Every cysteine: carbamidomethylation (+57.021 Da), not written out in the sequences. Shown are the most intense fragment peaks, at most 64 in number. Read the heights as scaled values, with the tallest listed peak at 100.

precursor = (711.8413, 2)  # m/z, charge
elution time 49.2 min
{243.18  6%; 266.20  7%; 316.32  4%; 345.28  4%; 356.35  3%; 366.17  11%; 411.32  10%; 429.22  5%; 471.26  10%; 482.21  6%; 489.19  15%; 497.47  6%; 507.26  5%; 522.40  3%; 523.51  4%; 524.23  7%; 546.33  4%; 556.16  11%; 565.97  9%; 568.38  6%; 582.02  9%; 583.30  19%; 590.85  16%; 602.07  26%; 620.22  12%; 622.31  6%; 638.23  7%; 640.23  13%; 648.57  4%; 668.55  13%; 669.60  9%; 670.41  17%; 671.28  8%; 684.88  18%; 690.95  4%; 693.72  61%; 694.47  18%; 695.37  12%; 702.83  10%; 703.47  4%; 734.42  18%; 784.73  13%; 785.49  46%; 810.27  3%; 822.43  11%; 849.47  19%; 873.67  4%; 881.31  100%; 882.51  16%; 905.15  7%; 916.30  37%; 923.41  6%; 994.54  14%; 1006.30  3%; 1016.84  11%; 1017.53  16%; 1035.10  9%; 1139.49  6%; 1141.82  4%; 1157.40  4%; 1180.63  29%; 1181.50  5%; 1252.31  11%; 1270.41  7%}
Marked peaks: b(2) 243.18 | y(2) 266.20 | y(4) 482.21 | b(4)-H2O 489.19 | b(4) 507.26 | y(10)-H2O²⁺ 582.02 | y(5) 583.30 | y(10)²⁺ 590.85 | b(5)-H2O 620.22 | b(5) 638.23 | y(6) 670.41 | y(6)+i 671.28 | precursor-H2O²⁺ 702.83 | y(7) 785.49 | b(7)-H2O 822.43 | y(8) 916.30 | b(8)-H2O 923.41 | y(9) 1017.53 | b(10)-H2O 1139.49 | b(10) 1157.40 | y(10) 1180.63 | y(10)+i 1181.50
Top candidate: EIYTMDSTTDIK(+6.02) 99%
Elemental formula: C54[13C]6H97N13O24S
Calculated monoisotopic mass: 1421.6691 Da
Share of listed intensity explained: 36%
Cleavages seen: 8 of 11
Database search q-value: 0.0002

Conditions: Sample from Mus musculus. Protein digestion was performed with trypsin. Acquired on LTQ Orbitrap. Low-resolution MS/MS; allow 0.5 m/z on fragment masses.